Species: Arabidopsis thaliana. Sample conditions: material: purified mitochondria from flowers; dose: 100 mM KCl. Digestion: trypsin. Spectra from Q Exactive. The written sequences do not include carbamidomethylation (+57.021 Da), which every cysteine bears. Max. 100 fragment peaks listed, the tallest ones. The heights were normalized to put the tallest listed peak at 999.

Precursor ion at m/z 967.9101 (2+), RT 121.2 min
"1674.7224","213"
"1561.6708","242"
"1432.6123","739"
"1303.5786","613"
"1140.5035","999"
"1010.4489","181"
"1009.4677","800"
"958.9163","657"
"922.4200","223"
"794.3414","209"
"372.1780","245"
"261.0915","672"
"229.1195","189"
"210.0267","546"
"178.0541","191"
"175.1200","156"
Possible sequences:
  EMLEEYMSKMEETER - 0.99
Elemental formula: C79H127N19O31S3; Intensity explained: 84%; Backbone bonds with an ion: 9 of 14; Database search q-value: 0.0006; Observed mass: 1933.806 Da; Order not fixed by the main ion series: E1-M2, M10-E14
Peak labels: y1 (175.1200), b2 (261.0915), int. LEE (372.1780), y6 (794.3414), y7 (922.4200), precursor-H2O^2 (958.9163), y8 (1009.4677), y9 (1140.5035), y10 (1303.5786), y11 (1432.6123), y12 (1561.6708), y13 (1674.7224)